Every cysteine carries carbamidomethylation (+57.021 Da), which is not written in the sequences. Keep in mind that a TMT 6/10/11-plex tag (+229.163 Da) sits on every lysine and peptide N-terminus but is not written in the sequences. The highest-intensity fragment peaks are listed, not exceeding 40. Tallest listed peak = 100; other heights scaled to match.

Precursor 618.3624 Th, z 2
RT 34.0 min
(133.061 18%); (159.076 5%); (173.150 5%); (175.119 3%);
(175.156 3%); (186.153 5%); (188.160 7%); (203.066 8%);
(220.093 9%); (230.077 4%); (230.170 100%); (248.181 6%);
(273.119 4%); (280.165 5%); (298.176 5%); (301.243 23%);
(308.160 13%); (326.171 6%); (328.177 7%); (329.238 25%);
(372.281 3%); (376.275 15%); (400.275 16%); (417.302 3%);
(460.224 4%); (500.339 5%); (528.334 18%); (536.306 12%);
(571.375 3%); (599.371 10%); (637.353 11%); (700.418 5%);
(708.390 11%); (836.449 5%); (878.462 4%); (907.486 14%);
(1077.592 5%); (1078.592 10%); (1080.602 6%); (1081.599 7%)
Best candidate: VAQATCK (confidence 99%)
PTMs: only the fixed ones; Matched intensity: 65%; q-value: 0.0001; Protein match: Hydroxymethylglutaryl-CoA lyase, mitochondrial (Hmgcl, P38060); Location: 318-324; Taxon: Mus musculus
Peak labels: 230.170 (cleaved tag), 301.243 (a1), 329.238 (b1), 372.281 (a2), 376.275 (y1), 400.275 (b2), 500.339 (a3), 528.334 (b3), 536.306 (y2), 571.375 (a4), 599.371 (b4), 637.353 (y3), 700.418 (b5), 708.390 (y4), 836.449 (y5), 907.486 (y6)

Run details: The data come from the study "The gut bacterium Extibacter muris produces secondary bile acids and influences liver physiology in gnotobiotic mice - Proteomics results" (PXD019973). The sample analysed here came from Mus musculus. Sample conditions: material: liver. The peptides result from digestion with trypsin. Mass spectrometer: Q Exactive HF.